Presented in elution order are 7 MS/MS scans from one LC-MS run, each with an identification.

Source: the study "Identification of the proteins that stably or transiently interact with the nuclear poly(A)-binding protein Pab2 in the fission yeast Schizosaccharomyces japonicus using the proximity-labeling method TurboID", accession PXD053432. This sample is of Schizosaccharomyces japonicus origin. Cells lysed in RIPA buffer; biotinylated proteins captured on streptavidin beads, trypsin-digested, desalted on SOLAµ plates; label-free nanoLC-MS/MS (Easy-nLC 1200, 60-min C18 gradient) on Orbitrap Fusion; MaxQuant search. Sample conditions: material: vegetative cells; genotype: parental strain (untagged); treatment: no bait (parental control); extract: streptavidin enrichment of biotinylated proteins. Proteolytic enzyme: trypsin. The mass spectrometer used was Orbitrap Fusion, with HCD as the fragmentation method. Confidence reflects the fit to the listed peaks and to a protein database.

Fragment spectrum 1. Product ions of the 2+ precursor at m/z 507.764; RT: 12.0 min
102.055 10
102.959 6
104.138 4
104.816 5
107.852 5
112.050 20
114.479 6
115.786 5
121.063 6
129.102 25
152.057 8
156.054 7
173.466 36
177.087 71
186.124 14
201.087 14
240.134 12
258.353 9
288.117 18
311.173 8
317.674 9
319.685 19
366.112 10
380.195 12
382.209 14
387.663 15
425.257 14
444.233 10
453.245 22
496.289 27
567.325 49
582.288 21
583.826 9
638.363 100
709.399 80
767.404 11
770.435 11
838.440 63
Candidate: AGKPAAAAAESA (0.99)
Marked peaks: immonium E = 102.055; y2 = 177.087; GK internal = 186.124; AE internal = 201.087; b3-NH3 = 240.134; y3-H2O = 288.117; b8-NH3++ = 311.173; b8++ = 319.685; PAAAA internal = 382.209; b5 = 425.257; PAAAAA internal = 453.245; b6 = 496.289; b7 = 567.325; b8 = 638.363; b9 = 709.399; b10 = 838.440

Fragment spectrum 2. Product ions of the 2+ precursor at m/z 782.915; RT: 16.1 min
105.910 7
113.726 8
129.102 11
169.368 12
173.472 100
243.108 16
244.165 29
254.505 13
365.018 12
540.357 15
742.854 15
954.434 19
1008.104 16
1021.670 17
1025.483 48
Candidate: NQAFHQEVAPAKPK (0.90)
Marked peaks: y1-H2O = 129.102; b2 = 243.108; y2 = 244.165; y5 = 540.357; b8 = 954.434; b9 = 1025.483

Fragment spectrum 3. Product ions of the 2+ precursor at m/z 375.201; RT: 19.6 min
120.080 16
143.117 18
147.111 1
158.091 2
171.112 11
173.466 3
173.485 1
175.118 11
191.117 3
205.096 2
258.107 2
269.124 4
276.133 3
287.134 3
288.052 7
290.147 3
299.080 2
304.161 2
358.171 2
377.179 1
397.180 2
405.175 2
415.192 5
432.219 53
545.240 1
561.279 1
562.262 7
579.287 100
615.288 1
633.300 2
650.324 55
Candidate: VAFGAER (0.99)
Marked peaks: immonium F = 120.080; a2 = 143.117; y1-NH3 = 158.091; b2 = 171.112; y1 = 175.118; FG internal = 205.096; GAE internal = 258.107; AFG internal = 276.133; y2-NH3 = 287.134; y5++ = 290.147; y2 = 304.161; y3-NH3 = 358.171; FGAE internal = 405.175; y4-NH3 = 415.192; y4 = 432.219; y5-H2O = 561.279; y5-NH3 = 562.262; y5 = 579.287; y6-NH3 = 633.300; y6 = 650.324

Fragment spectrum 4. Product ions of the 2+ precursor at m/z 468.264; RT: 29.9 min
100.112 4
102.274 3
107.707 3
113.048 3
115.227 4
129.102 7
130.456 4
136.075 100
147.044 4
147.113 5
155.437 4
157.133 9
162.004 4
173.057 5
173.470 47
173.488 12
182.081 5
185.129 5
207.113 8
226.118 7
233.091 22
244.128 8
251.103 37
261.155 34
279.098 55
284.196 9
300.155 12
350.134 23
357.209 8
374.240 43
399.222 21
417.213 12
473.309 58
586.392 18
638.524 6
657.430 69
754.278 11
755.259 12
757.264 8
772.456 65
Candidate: YDAIVLNK (0.99)
Marked peaks: y1-H2O = 129.102; immonium Y = 136.075; y1 = 147.113; AI-CO internal = 157.133; AI internal = 185.129; y2-NH3 = 244.128; a2 = 251.103; y2 = 261.155; b2 = 279.098; AIV internal = 284.196; DAI internal = 300.155; b3 = 350.134; y3-NH3 = 357.209; y3 = 374.240; DAIV internal = 399.222; y4 = 473.309; y5 = 586.392; y6 = 657.430; y7 = 772.456

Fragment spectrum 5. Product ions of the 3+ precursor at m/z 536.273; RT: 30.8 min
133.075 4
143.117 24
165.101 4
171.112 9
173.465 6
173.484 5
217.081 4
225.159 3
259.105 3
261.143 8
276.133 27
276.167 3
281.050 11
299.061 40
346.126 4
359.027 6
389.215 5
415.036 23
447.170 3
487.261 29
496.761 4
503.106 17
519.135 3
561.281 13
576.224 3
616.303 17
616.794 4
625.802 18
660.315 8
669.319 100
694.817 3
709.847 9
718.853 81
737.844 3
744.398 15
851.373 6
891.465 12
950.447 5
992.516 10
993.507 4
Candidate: GLVSEETFKEPSQR (0.99)
Marked peaks: a2 = 143.117; b2 = 171.112; SE internal = 217.081; FK internal = 276.167; SEE internal = 346.126; SEET internal = 447.170; y4 = 487.261; y8++ = 496.761; y9++ = 561.281; y5 = 616.303; y10-H2O++ = 616.794; y10++ = 625.802; y11-H2O++ = 660.315; y11++ = 669.319; y12-H2O++ = 709.847; y12++ = 718.853; y6 = 744.398; y7 = 891.465; y8 = 992.516

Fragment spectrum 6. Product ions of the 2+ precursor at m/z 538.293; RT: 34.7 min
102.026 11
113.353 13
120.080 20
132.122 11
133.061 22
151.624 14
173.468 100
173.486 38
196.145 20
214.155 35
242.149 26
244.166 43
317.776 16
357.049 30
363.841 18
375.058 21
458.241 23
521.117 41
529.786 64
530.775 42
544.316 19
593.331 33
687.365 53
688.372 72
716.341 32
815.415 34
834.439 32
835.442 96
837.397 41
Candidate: QLFGSAEVPK (0.90)
Marked peaks: immonium F = 120.080; a2 = 214.155; b2 = 242.149; y2 = 244.166; precursor-NH3++ = 529.786; y7 = 687.365; y8 = 834.439

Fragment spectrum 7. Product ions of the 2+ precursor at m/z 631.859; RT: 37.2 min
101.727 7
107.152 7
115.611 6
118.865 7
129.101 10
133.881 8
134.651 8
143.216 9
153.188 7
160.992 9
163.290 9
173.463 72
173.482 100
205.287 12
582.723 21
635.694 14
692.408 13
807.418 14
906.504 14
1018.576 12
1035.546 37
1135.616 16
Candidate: KVEVDYLLQR (0.90)
Marked peaks: y5 = 692.408; y7 = 906.504; y8 = 1035.546